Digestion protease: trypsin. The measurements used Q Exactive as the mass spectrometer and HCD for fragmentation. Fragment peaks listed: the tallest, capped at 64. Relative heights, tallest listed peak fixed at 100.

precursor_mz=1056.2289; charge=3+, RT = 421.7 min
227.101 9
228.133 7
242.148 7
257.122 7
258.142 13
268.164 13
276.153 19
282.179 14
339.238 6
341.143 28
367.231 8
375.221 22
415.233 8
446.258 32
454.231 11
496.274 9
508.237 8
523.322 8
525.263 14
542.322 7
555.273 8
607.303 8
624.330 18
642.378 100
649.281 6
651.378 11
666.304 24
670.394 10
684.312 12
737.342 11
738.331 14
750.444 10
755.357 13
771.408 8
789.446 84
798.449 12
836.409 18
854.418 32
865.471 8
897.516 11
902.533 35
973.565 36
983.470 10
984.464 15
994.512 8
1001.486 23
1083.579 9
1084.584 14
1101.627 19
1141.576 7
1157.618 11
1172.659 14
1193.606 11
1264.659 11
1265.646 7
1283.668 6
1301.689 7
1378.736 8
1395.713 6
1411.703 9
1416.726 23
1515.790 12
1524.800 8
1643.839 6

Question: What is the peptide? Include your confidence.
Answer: ETPENLAVFPALLQQVDEAQAIFPVAVEK
Probability correct: 99%
Next best: none found

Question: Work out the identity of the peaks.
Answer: 227.101: internal PE, 228.133: internal NL, 242.148: internal LQ, 257.122: internal QQ, 258.142: y2-H2O, 268.164: internal PVA, 276.153: y2, 282.179: internal PAL, 341.143: internal PEN, 367.231: internal PVAV, 375.221: y3, 415.233: internal AVFP, 446.258: y4, 496.274: internal PVAVE, 523.322: internal PALLQ, 525.263: internal PENLA, 624.330: internal PENLAV, 642.378: y6, 651.378: internal PALLQQ, 666.304: b6-H2O, 684.312: b6, 737.342: b7-H2O, 738.331: b7-NH3, 755.357: b7, 789.446: y7, 836.409: b8-H2O, 854.418: b8, 902.533: y8, 973.565: y9, 983.470: b9-H2O, 984.464: b9-NH3, 1001.486: b9, 1083.579: y20^2+, 1101.627: y10, 1172.659: y11, 1264.659: b12-H2O, 1301.689: y12, 1416.726: y13, 1515.790: y14, 1643.839: y15

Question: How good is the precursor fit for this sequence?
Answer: Taking 1056.2272 as the calculated m/z, the error equals +1.6 ppm.

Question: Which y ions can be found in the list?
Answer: y2, y3, y4, y6, y7, y8, y9, y10, y11, y12, y13, y14, y15 and y20.

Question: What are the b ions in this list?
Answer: b6, b7, b8 and b9.